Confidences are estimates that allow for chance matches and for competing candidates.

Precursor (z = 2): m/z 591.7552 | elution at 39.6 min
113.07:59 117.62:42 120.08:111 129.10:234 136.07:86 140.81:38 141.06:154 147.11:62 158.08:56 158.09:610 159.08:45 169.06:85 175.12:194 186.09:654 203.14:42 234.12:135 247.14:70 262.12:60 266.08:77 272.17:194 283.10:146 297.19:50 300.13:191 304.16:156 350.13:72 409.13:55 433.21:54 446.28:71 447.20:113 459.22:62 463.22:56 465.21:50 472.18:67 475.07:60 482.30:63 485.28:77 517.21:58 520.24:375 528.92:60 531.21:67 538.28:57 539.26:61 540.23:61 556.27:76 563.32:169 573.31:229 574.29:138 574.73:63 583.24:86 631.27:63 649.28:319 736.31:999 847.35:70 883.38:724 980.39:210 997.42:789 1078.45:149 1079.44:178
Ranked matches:
1. NANFSESEER | 99%
Chemical formula: C47H71N15O21; Monoisotopic mass: 1181.4949 Da; Mass error: +0.8 ppm; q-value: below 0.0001; Source protein: AAA+ ATPase domain-containing protein (CLOSTASPAR_01236, C0CW82); Residues: 103-112; Precursor neutral mass: 1181.496 Da
Peak identities:
mz,ion
120.08,F immonium
158.09,a2+
169.06,b2-NH3+
175.12,y1+
186.09,b2+
234.12,internal-NF-CO
262.12,internal-NF
283.10,b3-NH3+
300.13,b3+
304.16,y2+
447.20,b4+
517.21,b5-NH3+
520.24,y4+
583.24,p-NH3++
631.27,y5-H2O+
649.28,y5+
736.31,y6+
883.38,y7+
980.39,y8-NH3+
997.42,y8+

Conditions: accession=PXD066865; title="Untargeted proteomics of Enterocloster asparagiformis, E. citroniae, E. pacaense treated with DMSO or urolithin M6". Protease used: trypsin. Instrument = Orbitrap Fusion.